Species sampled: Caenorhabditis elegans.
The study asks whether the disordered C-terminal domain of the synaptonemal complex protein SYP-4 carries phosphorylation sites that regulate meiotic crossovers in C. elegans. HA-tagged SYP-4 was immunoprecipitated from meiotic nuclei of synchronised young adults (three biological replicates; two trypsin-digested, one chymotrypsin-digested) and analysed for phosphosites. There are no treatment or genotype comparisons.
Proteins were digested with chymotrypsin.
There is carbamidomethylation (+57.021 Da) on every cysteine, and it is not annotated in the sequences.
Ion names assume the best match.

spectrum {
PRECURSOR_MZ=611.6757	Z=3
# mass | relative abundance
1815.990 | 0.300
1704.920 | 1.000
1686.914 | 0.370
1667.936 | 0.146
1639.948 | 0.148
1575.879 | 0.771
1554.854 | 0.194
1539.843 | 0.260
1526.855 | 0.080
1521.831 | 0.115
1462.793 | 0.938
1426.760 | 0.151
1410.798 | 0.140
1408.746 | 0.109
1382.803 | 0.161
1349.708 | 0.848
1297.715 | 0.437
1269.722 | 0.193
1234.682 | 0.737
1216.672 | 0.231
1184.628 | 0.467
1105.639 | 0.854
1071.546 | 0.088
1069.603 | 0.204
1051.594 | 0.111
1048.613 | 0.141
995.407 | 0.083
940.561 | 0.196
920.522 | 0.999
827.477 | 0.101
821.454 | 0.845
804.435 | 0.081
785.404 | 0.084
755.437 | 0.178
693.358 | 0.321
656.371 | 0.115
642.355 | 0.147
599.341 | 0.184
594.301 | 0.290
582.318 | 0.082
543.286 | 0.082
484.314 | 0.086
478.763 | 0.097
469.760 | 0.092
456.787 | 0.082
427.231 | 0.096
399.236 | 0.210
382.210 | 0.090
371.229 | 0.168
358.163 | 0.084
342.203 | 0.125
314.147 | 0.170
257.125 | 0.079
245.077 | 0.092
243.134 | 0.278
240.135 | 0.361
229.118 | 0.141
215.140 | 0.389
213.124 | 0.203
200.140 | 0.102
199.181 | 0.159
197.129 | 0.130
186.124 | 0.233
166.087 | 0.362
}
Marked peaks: y1 166.087; y5 693.358; y6 821.454; y7 920.522; y8 1048.613; y9 1105.639; y10 1234.682; y11 1349.708; y12 1462.793; y13 1575.879; y14 1704.920; b3 371.229; b4 484.314; b5 599.341; b7 785.404; b13 1554.854; b14 1667.936; y10-H2O 1216.672; y14-H2O 1686.914; b2-H2O 240.135; b5-NH3 582.318; a13 1526.855; a14 1639.948; int GK 186.124; int EI-CO 215.140; int LD 229.118; int EI 243.134; int DE 245.077; int ILD 342.203; int LDE 358.163; int KREE 543.286
Best hit: KEILDEGKVKREELF, probability 99%
Formula: C82H137N21O26
Calculated mass: 1832.0044 Da
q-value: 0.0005